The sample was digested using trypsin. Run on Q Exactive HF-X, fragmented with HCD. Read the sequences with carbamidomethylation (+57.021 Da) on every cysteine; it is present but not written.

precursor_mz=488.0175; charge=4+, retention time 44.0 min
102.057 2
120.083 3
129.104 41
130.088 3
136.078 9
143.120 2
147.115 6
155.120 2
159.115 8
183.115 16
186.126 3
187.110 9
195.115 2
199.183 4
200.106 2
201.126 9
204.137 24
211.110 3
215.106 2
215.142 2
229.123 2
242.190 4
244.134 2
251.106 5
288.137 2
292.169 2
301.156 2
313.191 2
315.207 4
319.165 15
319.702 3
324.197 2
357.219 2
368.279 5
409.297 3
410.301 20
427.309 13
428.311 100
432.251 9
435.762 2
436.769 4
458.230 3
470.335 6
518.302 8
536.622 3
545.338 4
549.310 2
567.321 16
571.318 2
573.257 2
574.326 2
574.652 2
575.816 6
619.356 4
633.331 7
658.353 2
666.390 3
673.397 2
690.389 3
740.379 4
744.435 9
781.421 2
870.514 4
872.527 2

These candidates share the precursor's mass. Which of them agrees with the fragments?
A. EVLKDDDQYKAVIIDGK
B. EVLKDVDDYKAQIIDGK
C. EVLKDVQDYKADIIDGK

Candidate B.

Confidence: 0.99
Fragment ions:
| m/z | ion |
|---|---|
| 129.104 | y1-H2O |
| 204.137 | y2 |
| 567.321 | b5-H2O |
| 319.165 | y3 |
| 744.435 | y7 |
| 432.251 | y4 |
| 136.078 | imm Y |
| 201.126 | a2 |
| 187.110 | y2-NH3 |
| 518.302 | y9++ |
| 633.331 | y11++ |
| 575.816 | y10++ |
| 147.115 | y1 |
| 740.379 | y13++ |
| 436.769 | y8++ |
| 545.338 | y5 |
| 186.126 | y2-H2O |
| 666.390 | b6-H2O |
| 130.088 | y1-NH3 |
| 458.230 | internal-KDVD |
| 211.110 | b2-H2O |
| 536.622 | y14+++ |
| 872.527 | y8 |
| 229.123 | b2 |
| 357.219 | internal-LKD |
| 673.397 | y6 |
| 313.191 | internal-AQI |
| 301.156 | y3-H2O |
| 102.057 | a1 |
| 781.421 | b7-H2O |
| 324.197 | b3-H2O |